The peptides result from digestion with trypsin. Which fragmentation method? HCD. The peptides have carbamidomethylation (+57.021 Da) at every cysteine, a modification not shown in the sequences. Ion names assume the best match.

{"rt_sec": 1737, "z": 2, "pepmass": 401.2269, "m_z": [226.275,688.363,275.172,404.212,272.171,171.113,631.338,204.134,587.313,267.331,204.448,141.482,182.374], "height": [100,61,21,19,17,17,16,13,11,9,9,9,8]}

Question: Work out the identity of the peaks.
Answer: {"204.134": "y2", "275.172": "y3", "404.212": "y4", "631.338": "y6", "688.363": "y7", "171.113": "b2"}

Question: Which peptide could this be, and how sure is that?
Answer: LGNLEAGK
Estimated probability: 0.99

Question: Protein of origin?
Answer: SAM domain-containing protein (CHLRE_10g419950v5, A0A2K3D937, Chlamydomonas reinhardtii), residues 246 to 253.

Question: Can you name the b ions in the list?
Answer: b2.

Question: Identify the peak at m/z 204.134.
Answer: m/z 204.134 is assigned as y2, that is, the last 2 residues (GK), charge 1+.